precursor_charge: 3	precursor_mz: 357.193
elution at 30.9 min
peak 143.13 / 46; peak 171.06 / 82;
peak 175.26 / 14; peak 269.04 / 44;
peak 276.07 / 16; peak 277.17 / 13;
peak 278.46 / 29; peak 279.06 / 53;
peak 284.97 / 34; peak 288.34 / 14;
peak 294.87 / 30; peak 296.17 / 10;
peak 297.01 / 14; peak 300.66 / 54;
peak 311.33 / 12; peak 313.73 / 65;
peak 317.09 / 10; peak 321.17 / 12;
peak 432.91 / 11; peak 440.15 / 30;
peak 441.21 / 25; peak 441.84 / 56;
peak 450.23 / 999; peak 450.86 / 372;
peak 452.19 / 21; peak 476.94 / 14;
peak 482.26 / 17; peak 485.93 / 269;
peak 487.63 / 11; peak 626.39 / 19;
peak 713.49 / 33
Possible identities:
1. VAWSGSH[Carbamidomethyl]IR | 0.90
Modifications: carbamidomethylation on H7 | Formula: C47H72N16O13 | Explained intensity: 64% | Backbone bonds with an ion: 4 of 8 | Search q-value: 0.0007 | Protein: Ryanodine receptor 2 (Ryr2, E9Q401) | Protein's organism: Mus musculus | Observed mass: 1068.557 Da
Identified fragments:
ion	m/z
a2	143.13
b2	171.06
y7(3+)	300.66
y5(2+)	313.73
y7(2+)	450.23
y8(2+)	485.93
y6	713.49

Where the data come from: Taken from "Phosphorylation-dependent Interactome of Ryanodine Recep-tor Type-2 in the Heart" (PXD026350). Material from Mus musculus was analysed. Experimental condition: material: heart ventricle lysate. The sample was digested using trypsin. MS/MS on LTQ Orbitrap Discovery, fragmentation by CID. Fragment m/z values are accurate only to about 0.5.